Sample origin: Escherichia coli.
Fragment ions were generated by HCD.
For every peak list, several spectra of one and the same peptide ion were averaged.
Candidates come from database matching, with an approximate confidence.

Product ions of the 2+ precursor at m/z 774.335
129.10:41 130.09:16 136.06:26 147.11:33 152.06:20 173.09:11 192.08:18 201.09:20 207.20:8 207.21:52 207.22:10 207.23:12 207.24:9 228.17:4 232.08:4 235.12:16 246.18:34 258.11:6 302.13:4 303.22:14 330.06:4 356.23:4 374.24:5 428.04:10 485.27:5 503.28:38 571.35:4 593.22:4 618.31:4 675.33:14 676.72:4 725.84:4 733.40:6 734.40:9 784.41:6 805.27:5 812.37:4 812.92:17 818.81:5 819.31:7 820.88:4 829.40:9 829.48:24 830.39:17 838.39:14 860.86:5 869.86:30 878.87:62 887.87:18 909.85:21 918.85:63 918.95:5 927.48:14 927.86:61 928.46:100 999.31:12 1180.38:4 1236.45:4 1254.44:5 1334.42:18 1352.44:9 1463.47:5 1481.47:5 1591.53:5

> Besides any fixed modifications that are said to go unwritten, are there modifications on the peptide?
Yes, this peptide carries phosphorylation on T3.

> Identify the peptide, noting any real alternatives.
#1 AET[+79.9663]AEKYGDEQVK (confidence 90%)
#2 AETAEKY[+79.9663]GDEQVK (confidence 10%)
The site of the modification is ambiguous.

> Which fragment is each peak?
129.10 (y1-H2O); 130.09 (y1-NH3); 147.11 (y1); 173.09 (a2); 201.09 (b2); 228.17 (y2-H2O); 246.18 (y2); 356.23 (y3-H2O); 374.24 (y3); 485.27 (y4-H2O); 503.28 (y4); 618.31 (y5); 675.33 (y6); 838.39 (y7)